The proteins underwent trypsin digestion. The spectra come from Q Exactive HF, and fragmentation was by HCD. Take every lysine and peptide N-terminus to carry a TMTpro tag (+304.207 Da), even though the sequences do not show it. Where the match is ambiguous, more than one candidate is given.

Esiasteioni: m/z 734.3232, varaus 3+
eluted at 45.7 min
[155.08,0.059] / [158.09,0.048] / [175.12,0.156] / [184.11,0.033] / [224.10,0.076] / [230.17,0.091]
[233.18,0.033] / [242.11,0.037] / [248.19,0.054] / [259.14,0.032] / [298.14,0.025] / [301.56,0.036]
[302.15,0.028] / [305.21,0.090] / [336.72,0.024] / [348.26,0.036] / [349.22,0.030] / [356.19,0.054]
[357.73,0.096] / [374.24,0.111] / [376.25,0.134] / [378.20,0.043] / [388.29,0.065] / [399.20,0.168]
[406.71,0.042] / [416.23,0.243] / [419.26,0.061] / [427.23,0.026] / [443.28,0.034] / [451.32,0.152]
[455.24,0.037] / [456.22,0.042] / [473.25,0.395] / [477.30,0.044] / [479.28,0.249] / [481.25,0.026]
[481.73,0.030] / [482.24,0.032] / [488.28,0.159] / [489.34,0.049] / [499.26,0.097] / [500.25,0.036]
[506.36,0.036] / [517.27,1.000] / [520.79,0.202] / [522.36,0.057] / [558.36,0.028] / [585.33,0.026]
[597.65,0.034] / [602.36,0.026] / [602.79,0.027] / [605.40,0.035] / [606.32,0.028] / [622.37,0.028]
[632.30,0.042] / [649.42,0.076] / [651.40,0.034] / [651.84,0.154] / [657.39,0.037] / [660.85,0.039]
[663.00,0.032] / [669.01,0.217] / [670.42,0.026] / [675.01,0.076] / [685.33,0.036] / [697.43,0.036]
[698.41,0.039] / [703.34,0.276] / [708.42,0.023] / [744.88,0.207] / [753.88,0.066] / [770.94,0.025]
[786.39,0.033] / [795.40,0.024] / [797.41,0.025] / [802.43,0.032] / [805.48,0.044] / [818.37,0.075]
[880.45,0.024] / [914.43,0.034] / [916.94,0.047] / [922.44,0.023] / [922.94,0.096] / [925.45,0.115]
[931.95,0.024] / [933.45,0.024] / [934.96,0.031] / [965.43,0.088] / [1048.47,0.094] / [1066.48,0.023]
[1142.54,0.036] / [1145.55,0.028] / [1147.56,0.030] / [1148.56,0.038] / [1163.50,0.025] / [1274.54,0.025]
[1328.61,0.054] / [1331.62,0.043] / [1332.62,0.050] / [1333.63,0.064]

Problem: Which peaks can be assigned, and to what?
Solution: 175.12 y1 +R; 416.23 y4 +PGS; 517.27 y5 +T; 259.14 y5^2; 632.30 y6 +D; 703.34 y7 +A; 818.37 y8 +D; 965.43 y9 +F; 376.25 b1 +A; 489.34 b2 +L; 158.09 y1-NH3; 302.15 y3-NH3; 399.20 y4-NH3; 499.26 y5-H2O; 500.25 y5-NH3; 685.33 y7-H2O; 1048.47 y10-H3PO4; 1163.50 y11-H3PO4; 558.36 b3-H3PO4; 357.73 b4-H3PO4^2; 479.28 b6-H3PO4^2; 348.26 a1; 155.08 internal PG; 224.10 internal PGS-H2O; 242.11 internal PGS; 305.21 tag ion

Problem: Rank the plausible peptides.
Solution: ALS[+79.9663]RQDT[+79.9663]FDADTPGSR (firm, 99%)

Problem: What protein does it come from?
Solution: Voltage-dependent L-type calcium channel subunit beta-1 (Cacnb1, Q8R3Z5), residues 493 to 508.

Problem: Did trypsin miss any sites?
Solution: The peptide has 1, after R4.

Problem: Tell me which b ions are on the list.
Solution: b1 and b2.

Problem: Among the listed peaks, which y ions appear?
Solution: y1, y4, y5, y6, y7, y8 and y9.